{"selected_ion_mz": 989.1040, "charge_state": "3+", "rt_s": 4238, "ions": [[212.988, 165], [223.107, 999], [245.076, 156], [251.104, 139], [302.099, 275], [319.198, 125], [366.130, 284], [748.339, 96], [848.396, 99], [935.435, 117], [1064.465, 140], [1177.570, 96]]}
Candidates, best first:
- SYDEGFNPNATDGYKEIESVEQ[Deamidated]GDTAK - 70%
- SYDEGFNPNATDGYKEIESVEQGDTAK picked at isotope +1 - 5%
Measured neutral mass: 2964.290 Da
Fragment matches, assuming the first: 223.11 a2, 245.08 internal DE, 251.10 b2, 302.10 internal DEG, 319.20 y3, 366.13 b3, 848.40 y8, 935.44 y9, 1064.47 y10, 1177.57 y11

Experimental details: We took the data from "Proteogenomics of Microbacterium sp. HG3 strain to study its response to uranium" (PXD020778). The sample is from Microbacterium sp. Proteins were separated by SDS-PAGE, gel bands were excised and digested with trypsin, and peptides were analysed by nanoLC-MS/MS with a 180-min gradient on a Q Exactive HF. The peptides result from digestion with trypsin. The measurements were made on Q Exactive HF.